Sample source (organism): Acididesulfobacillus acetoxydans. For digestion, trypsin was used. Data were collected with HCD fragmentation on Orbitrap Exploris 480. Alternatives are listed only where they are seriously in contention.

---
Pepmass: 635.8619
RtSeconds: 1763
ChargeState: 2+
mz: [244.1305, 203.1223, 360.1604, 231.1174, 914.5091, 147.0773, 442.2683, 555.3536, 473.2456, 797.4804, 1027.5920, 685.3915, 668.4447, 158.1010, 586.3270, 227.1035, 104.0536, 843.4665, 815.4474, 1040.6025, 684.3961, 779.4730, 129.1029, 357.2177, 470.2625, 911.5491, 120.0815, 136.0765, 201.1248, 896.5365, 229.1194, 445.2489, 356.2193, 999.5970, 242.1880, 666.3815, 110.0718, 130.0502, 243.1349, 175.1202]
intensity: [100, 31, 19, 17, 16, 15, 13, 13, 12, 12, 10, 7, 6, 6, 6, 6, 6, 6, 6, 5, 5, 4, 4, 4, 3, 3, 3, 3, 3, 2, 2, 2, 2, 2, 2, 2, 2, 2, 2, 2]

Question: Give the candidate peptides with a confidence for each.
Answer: MVEILKEALPQ
Confidence: 0.99

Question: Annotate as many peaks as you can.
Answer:
mz,ion
104.0536,imm M
130.0502,y1-NH3
147.0773,y1
201.1248,int(VE-CO)
203.1223,a2
227.1035,y2-NH3
229.1194,int(VE)
231.1174,b2
242.1880,int(LK)
243.1349,int(EI)
244.1305,y2
356.2193,int(EIL)
357.2177,y3
360.1604,b3
442.2683,int(LKEA)
445.2489,a4
473.2456,b4
586.3270,b5
685.3915,y6
843.4665,b7
914.5091,b8
999.5970,a9
1027.5920,b9
1040.6025,y9

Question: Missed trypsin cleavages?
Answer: missed=1; after K6.

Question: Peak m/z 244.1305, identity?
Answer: What appears at m/z 244.1305 is y2, namely the last 2 residues (PQ), charge 1+.

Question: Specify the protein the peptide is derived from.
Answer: Redox-active disulfide protein 2 (DEACI_1448, A0A8S0XX63), residues 71 to 81.